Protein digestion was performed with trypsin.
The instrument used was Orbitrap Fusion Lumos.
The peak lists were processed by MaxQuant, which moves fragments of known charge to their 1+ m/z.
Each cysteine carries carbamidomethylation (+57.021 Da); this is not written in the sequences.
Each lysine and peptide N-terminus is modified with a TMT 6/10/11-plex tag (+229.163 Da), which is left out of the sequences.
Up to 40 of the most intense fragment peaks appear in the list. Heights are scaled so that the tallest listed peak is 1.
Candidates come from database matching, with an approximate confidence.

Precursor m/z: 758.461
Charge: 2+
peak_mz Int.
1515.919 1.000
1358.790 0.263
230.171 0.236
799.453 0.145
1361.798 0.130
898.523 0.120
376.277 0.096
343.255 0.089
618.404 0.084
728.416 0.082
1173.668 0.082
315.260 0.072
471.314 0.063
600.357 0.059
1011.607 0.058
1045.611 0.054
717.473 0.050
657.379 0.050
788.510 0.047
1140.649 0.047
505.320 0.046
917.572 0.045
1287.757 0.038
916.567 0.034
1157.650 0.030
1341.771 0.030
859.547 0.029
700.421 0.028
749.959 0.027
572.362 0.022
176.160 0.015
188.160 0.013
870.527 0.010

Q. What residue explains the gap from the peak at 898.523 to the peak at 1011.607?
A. Delta = 113.084; match: leucine or isoleucine (L/I) (residue mass 113.084).

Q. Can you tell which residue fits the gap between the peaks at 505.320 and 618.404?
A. Between the peaks lies a gap of 113.084, matching leucine or isoleucine (L/I), for which the residue mass is 113.084.

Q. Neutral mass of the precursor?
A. In daltons, 1514.907, from (m/z − 1.00728) × 2.

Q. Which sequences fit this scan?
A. IQEGAAVLEK (confidence 0.99)

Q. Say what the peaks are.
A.
* 230.171 = tag ion
* 315.260 = a(1)
* 343.255 = b(1)
* 376.277 = y(1)
* 471.314 = b(2)
* 505.320 = y(2)
* 572.362 = a(3)
* 600.357 = b(3)
* 618.404 = y(3)
* 657.379 = b(4)
* 700.421 = a(5)
* 717.473 = y(4)
* 728.416 = b(5)
* 788.510 = y(5)
* 799.453 = b(6)
* 859.547 = y(6)
* 870.527 = a(7)
* 898.523 = b(7)
* 916.567 = y(7)
* 1011.607 = b(8)
* 1045.611 = y(8)
* 1140.649 = b(9)
* 1173.668 = y(9)
* 1515.919 = prec

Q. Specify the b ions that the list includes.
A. b1, b2, b3, b4, b5, b6, b7, b8 and b9.